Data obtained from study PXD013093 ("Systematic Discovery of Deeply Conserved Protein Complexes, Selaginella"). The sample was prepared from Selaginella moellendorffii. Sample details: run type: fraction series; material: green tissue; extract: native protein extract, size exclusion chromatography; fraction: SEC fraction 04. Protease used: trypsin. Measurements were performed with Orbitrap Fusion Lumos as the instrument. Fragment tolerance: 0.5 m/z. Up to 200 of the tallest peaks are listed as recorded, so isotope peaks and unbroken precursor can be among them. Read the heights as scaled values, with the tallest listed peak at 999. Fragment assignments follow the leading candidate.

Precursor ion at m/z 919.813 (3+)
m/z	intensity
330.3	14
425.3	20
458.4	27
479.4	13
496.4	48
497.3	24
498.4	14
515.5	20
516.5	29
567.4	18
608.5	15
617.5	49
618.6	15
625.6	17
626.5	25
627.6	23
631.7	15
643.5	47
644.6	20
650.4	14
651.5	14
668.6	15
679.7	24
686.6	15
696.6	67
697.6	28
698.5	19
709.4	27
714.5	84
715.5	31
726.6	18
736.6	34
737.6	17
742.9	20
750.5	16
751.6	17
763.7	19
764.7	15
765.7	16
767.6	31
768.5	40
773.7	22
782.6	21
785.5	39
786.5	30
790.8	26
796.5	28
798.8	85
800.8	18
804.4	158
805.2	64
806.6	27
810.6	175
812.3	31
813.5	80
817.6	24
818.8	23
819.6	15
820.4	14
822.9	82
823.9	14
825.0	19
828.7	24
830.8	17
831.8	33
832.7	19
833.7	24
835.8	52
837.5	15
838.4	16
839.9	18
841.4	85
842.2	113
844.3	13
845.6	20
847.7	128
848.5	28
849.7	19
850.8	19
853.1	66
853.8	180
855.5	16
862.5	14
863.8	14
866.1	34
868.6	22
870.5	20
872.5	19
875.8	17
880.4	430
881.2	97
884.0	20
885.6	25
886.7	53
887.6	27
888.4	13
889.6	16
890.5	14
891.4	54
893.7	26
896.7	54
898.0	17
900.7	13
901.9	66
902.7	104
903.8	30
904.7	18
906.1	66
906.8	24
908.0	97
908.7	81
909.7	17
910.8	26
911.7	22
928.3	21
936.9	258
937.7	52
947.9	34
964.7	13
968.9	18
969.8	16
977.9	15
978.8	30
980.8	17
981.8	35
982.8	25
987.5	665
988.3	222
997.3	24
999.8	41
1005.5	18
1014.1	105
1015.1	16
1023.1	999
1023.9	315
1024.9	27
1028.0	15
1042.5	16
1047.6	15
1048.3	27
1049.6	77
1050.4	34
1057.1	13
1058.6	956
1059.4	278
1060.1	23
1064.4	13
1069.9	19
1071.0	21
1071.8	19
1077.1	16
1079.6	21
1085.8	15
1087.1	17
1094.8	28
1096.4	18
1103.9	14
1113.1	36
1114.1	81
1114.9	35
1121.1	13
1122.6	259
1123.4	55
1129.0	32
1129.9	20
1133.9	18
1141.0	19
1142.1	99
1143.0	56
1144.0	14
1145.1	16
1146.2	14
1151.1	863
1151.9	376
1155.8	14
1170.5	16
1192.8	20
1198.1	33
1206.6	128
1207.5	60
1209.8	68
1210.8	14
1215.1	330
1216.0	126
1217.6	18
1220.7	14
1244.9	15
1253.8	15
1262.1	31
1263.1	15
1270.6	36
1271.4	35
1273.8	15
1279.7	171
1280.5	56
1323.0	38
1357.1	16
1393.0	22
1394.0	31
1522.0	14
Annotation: 714.5 = b7+; 715.5 = b7+ 13C; 785.5 = b8+; 822.9 = y14++; 880.4 = y15++; 936.9 = y16++; 987.5 = y17++; 1058.6 = y19++; 1122.6 = y20++; 1142.1 = y21-NH3++ or y21-H2O++; 1151.1 = y21++; 1215.1 = y22++
Proposed sequence: SLEQGQAATIDVQYALTHTLTPFPR
Conf.: 0.99
Mods: none
Theoretical neutral mass: 2756.4133 Da
Bond coverage: 9 of 24
Order not shown by the fragments: S1-E3, V12-R25